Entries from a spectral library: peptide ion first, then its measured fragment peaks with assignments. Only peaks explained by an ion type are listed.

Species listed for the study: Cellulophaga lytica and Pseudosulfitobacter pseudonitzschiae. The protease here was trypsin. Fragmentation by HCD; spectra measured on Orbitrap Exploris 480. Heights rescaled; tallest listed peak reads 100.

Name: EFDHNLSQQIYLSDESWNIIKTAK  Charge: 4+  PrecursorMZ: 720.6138
101.071 16 imm Q
102.055 8 a1
120.081 9 imm F
129.102 16 y1-H2O
136.076 27 imm Y
147.112 11 y1
319.199 10 y3
447.294 9 y4
477.210 8 b8-H2O++
486.219 100 b8++
550.240 12 b9++
560.376 11 y5
625.232 10 b5-H2O
652.844 8 y11++
696.362 35 y12++
738.316 12 b6-H2O
752.904 28 y13++
756.328 14 b6
787.507 10 y7
825.350 15 b7-H2O
834.436 43 y14++
890.976 12 y15++
946.492 8 y16-NH3++
971.419 12 b8
1060.608 10 y9
1081.478 7 b9-H2O
1099.479 18 b9
1391.715 12 y12
Confidence: 0.99

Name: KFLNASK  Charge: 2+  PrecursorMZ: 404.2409
120.081 18 imm F
129.102 100 y1-H2O
130.086 21 y1-NH3
147.113 46 y1
216.134 12 y2-H2O
234.145 76 y2
395.236 37 prec-H2O++
395.729 32 prec-NH3++
419.223 15 y4
532.311 36 y5
661.363 7 b6
679.377 70 y6
Confidence: 0.98

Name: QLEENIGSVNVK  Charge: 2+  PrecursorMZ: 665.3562
101.071 6 a1
102.055 15 imm E
129.102 19 y1-H2O
130.086 7 y1-NH3
147.113 14 y1
214.119 8 VN internal
214.155 40 a2
224.139 11 b2-H2O
225.123 14 b2-NH3
241.082 8 EE-H2O internal
242.150 39 b2
244.094 5 EN internal
246.181 9 y2
259.093 11 EE internal
343.197 9 a3
353.182 9 b3-H2O
354.167 17 b3-NH3
355.124 8 EEN-H2O internal
360.225 23 y3
371.192 7 b3
373.136 7 EEN internal
459.294 10 y4
482.227 5 b4-H2O
546.324 15 y5
596.267 6 b5-H2O
597.255 10 b5-NH3
603.346 98 y6
656.350 100 prec-H2O++
709.349 7 b6-H2O
710.340 12 b6-NH3
716.430 26 y7
830.473 32 y8
853.410 6 b8-H2O
941.510 5 y9-H2O
942.482 8 y9-NH3
952.476 5 b9-H2O
959.516 30 y9
1066.521 11 b10-H2O
1070.553 6 y10-H2O
1088.560 51 y10
1165.588 5 b11-H2O
1201.642 6 y11
Confidence: 0.99

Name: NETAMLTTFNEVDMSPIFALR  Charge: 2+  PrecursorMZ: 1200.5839
175.119 23 y1
216.098 9 a2
226.083 8 b2-H2O
244.093 51 b2
288.203 16 y2
304.133 12 TAM internal
327.130 43 b3-H2O
345.141 29 b3
359.240 27 y3
398.167 89 b4-H2O
399.154 16 b4-NH3
416.178 64 b4
417.220 7 TAML internal
506.309 28 y4
519.221 7 a5
530.191 20 b5-NH3
547.218 59 b5
632.311 9 a6
642.290 15 b6-H2O
643.280 21 b6-NH3
660.301 35 b6
716.447 85 y6
743.338 17 b7-H2O
744.331 13 b7-NH3
761.351 18 b7
803.479 68 y7
844.388 16 b8-H2O
934.519 64 y8
991.454 12 b9-H2O
1009.459 6 b9
1049.545 89 y9
1148.614 65 y10
1252.548 8 b11
1277.657 43 y11
1374.662 9 y12-NH3
1391.702 100 y12
1521.745 7 y13-NH3
1538.769 70 y13
1622.787 6 y14-NH3
1639.820 68 y14
1723.844 7 y15-NH3
1740.875 80 y15
1853.950 27 y16
Confidence: 0.99

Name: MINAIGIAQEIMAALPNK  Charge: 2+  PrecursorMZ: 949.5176
104.053 13 imm M
129.102 20 y1-H2O
185.129 12 AI internal
186.087 12 NA internal
212.103 14 PN internal
217.137 25 a2
228.135 12 IN internal
245.132 18 b2
261.156 22 y2
299.172 31 INA internal
358.209 76 y3
359.174 53 b3
402.219 15 a4
430.212 94 b4
471.294 27 y4
542.336 14 y5
543.299 11 b5
600.320 19 b6
613.368 16 y6
744.404 20 y7
857.484 12 y8
986.542 15 y9
1041.555 8 b10
1096.588 9 y10-H2O
1097.571 13 y10-NH3
1114.595 25 y10
1185.630 63 y11
1298.724 17 y12
1355.740 100 y13
1468.820 27 y14
Confidence: 0.99